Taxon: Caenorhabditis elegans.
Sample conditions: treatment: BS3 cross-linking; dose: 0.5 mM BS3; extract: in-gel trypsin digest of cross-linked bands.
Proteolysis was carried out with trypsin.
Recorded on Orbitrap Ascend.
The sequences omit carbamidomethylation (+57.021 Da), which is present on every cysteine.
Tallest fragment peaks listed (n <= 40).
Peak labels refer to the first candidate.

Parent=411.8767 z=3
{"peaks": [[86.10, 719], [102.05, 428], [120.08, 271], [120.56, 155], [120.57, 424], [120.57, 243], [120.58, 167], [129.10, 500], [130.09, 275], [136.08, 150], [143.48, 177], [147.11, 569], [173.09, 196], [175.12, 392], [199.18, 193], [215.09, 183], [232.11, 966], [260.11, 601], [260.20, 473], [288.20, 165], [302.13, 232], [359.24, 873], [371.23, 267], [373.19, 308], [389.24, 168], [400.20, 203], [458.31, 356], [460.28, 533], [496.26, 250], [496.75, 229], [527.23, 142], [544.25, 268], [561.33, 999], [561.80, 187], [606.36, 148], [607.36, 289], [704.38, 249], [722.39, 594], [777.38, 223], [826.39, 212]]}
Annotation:
imm. L/I	86.10
imm. E	102.05
y1-H2O+	129.10
y1-NH3+	130.09
y1+	147.11
TA internal	173.09
a2+	232.11
b2+	260.11
y2+	260.20
ETA internal	302.13
y3-H2O+	371.23
b3+	373.19
y3+	389.24
y4+	460.28
b5-NH3+	527.23
b5+	544.25
y5+	561.33
What it could be:
* CVLNGETAEIK - 99%
Mods: only the fixed ones
Formula: C51H88N14O19S
Precursor error: +1.0 ppm
Cleavages seen: 8 of 10
Species: Caenorhabditis elegans